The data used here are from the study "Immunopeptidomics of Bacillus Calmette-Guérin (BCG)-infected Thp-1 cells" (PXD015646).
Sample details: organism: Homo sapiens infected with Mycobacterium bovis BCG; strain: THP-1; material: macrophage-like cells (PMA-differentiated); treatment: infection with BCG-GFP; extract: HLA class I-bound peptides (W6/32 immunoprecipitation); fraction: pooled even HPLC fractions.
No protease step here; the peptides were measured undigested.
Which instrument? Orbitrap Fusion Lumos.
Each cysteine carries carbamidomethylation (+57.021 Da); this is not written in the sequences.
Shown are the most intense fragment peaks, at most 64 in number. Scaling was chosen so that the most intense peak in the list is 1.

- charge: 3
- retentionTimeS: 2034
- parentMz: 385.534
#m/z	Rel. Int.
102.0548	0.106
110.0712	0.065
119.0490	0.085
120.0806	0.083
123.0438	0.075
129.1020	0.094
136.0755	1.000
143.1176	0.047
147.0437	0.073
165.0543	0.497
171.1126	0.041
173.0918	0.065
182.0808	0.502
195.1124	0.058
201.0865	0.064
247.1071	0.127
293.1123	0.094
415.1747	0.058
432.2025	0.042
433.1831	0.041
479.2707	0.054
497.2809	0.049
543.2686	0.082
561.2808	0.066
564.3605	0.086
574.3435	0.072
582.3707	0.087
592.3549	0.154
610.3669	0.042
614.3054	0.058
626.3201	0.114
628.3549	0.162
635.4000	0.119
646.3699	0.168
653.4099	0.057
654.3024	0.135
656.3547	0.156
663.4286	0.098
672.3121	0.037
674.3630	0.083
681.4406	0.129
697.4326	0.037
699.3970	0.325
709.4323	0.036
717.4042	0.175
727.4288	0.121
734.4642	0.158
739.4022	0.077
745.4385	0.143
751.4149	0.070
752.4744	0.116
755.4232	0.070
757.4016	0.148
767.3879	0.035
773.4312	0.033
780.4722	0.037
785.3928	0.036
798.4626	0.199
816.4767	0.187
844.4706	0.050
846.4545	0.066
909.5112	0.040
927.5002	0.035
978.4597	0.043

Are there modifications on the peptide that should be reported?
Yes. To report: oxidation on M2.

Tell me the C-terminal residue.
Y, tyrosine.

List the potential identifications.
EM(+15.99)RKIVAEY - 99%

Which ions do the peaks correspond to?
102.05 = a1; 136.08 = immonium Y; 182.08 = y1; 293.11 = y2-H2O; 415.17 = b3-H2O; 433.18 = b3; 497.28 = b4-CH4SO; 543.27 = b4-H2O; 561.28 = b4; 610.37 = b5-CH4SO; 646.37 = a5; 656.35 = b5-H2O; 674.36 = b5; 709.43 = b6-CH4SO; 745.44 = a6; 755.42 = b6-H2O; 773.43 = b6; 780.47 = b7-CH4SO; 816.48 = a7; 844.47 = b7; 909.51 = b8-CH4SO

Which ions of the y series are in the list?
y1.

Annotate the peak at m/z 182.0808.
m/z 182.0808 = y1; the last residue (Y), charge 1+.

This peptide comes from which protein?
Transforming acidic coiled-coil-containing protein 1 (TACC1, O75410, Homo sapiens), residues 637 to 645; it is shared, with other genes numbering 1.